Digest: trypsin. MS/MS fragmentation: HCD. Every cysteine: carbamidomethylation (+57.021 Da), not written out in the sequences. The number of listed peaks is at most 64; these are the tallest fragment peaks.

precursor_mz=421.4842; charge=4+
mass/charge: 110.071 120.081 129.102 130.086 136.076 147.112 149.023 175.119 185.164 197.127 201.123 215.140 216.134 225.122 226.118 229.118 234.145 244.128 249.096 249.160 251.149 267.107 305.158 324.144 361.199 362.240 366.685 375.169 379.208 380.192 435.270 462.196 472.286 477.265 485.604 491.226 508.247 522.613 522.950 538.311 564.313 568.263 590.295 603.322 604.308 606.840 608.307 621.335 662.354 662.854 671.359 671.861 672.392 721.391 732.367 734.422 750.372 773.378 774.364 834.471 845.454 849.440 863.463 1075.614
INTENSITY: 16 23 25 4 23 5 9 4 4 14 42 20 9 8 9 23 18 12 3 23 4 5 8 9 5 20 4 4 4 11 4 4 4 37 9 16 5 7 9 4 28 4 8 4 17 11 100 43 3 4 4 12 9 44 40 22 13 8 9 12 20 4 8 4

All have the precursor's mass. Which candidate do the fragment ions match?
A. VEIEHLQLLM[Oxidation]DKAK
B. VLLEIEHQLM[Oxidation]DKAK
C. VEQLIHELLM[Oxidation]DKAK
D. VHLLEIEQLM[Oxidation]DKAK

Candidate A, VEIEHLQLLM[Oxidation]DKAK. Match counts for b and y ions: 12 for A, 8 for B, 10 for C and 8 for D.

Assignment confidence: firm, 99%
Explained peaks: y1 (147.11), y7 (834.47), y10^2 (606.84), y11^2 (671.36), y12^3 (485.60), b2 (229.12), b5 (608.31), b6 (721.39), b6^2 (361.20), b7 (849.44), b9 (1075.61), b9^2 (538.31), y1-18 (129.10), y1-17 (130.09), y11-18^2 (662.35), y11-17^2 (662.85), b5-18 (590.30), b10-17^2 (603.32), a2 (201.12), int. HLQ (379.21), int. IEH (380.19), int. EHLQ (508.25), immonium H (110.07)